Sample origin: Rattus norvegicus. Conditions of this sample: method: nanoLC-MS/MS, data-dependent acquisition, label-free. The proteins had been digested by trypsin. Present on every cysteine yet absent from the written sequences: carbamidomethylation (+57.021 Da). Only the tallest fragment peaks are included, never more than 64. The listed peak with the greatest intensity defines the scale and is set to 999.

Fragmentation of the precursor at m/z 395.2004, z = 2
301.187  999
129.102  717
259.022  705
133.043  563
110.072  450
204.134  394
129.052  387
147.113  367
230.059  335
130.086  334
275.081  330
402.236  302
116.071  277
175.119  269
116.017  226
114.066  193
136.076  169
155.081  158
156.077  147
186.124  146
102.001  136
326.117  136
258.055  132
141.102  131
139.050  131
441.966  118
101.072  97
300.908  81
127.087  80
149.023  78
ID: CNITPGK (0.99)
Modified residues: only the fixed ones
Formula: C32H56N10O11S
Monoisotopic mass: 788.3851 Da
Mass error: +1.5 ppm
Matched intensity: 50%
Cleavages seen: 5 of 6
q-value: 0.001
Termini: one end was not made by the enzyme
Order taken from the database: C1-N2
Fragment matches: y1 147.113, y2 204.134, y3 301.187, y4 402.236, b2 275.081, y1-H2O 129.102, y1-NH3 130.086, y2-H2O 186.124, b2-NH3 258.055, a1 133.043